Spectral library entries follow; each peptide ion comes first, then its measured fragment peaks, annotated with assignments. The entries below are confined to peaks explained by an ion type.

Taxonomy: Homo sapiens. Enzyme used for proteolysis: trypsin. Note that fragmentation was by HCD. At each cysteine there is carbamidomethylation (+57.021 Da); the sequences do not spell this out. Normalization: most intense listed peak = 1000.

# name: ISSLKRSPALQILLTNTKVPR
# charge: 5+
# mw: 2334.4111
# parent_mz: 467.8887
[173.129,130][a2] [187.145,212][int. LT-CO] [199.181,198][int. IL-CO] [201.123,96][b2] [215.140,113][int. LT] [216.098,34][int. TN] [227.176,155][int. IL] [270.144,60][b3-H2O] [272.172,251][y2] [357.718,138][y6^2+]
[371.241,184][y3] [399.235,82][y7-H2O^2+] [399.729,64][y7-NH3^2+] [408.241,551][y7^2+] [455.776,93][y8-H2O^2+] [464.783,1000][y8^2+] [470.783,176][b9^2+] [499.335,195][y4] [512.313,140][b5-NH3] [521.325,675][y9^2+]
[527.327,335][b10^2+] [569.352,100][y10-NH3^2+] [577.865,309][y10^2+] [582.352,89][b11-H2O^2+] [582.846,161][b11-NH3^2+] [591.355,428][b11^2+] [600.384,202][y5] [633.390,112][y11-NH3^2+] [633.893,128][y11-NH3^2+ 13C] [639.388,100][b12-NH3^2+]
[647.895,205][b12^2+] [714.428,261][y6] [815.473,391][y7] [928.556,141][y8]
$$$$
Certainty: confident, 99%

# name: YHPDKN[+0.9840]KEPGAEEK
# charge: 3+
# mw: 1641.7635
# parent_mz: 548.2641
[110.072,219][H immonium] [129.103,312][y1-H2O] [136.076,62][Y immonium] [147.114,121][y1] [213.089,33][int. PD] [244.132,44][int. DK] [258.147,58][y2-H2O] [273.135,221][a2] [276.157,138][y2] [301.131,1000][b2]
[315.660,34][y6^2+] [341.185,153][int. PDK] [355.162,43][int. EPGA] [456.211,113][int. PDKN[+0.9840]] [484.207,42][int. PGAEE] [533.261,39][y5] [584.306,43][int. PDKN[+0.9840]K] [630.315,333][y6] [663.324,40][y12-NH3^2+] [671.829,338][y12^2+]
[713.347,44][int. PDKN[+0.9840]KE] [759.355,56][y7] [887.445,40][y8] [1002.487,60][y9]
$$$$
Certainty: confident, 99%